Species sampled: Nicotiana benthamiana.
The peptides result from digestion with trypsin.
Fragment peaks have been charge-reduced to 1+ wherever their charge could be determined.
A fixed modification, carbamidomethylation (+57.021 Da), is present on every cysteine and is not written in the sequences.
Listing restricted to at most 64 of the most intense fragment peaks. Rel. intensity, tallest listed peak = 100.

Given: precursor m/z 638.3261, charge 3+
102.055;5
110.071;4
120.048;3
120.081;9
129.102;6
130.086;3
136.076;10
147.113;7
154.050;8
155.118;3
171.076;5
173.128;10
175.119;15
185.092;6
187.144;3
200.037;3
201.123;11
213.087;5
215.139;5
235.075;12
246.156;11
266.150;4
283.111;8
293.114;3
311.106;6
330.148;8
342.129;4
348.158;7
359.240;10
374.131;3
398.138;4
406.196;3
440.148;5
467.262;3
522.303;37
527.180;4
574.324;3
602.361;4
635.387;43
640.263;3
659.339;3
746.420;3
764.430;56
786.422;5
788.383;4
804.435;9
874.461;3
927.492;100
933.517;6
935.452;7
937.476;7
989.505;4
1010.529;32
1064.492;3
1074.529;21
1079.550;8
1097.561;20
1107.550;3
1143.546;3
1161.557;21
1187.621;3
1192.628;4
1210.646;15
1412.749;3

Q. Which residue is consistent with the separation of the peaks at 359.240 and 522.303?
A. A residue mass of 163.063, that of tyrosine (Y), matches the observed gap of 163.063.

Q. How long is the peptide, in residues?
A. Residues: 16.

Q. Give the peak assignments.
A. y1 (175.119), y2 (246.156), y3 (359.240), y4 (522.303), y5 (635.387), y6 (764.430), y7 (927.492), y8 (1074.529), y9 (1161.557), y6-H2O (746.420), y8-CH4SO (1010.529), y9-CH4SO (1097.561), y9-H2O (1143.546), y10-CH4SO (1210.646), LS-CO internal (173.128), LS internal (201.123), SM[Oxidation] internal (235.075), M[Oxidation]Y-CO internal (283.111), YE internal (293.114), M[Oxidation]Y internal (311.106), LSM[Oxidation]-H2O internal (330.148), LSM[Oxidation] internal (348.158), SM[Oxidation]Y internal (398.138), YEI internal (406.196), M[Oxidation]YE internal (440.148), SM[Oxidation]YE internal (527.180), E immonium (102.055), Y immonium (136.076)

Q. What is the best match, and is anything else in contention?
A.
1. VPANEKLSM[Oxidation]YEIYIAR - 90%

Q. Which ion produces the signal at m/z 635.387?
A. m/z 635.387 is due to y5, that is, the last 5 residues (IYIAR), charge 1+.

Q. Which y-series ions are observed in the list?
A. y1, y2, y3, y4, y5, y6, y7, y8 and y9.

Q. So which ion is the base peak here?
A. m/z 927.492 represents y7, namely the last 7 residues (YEIYIAR), charge 1+.

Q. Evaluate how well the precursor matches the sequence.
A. Error in ppm: -10.4 (calculated m/z 638.3328).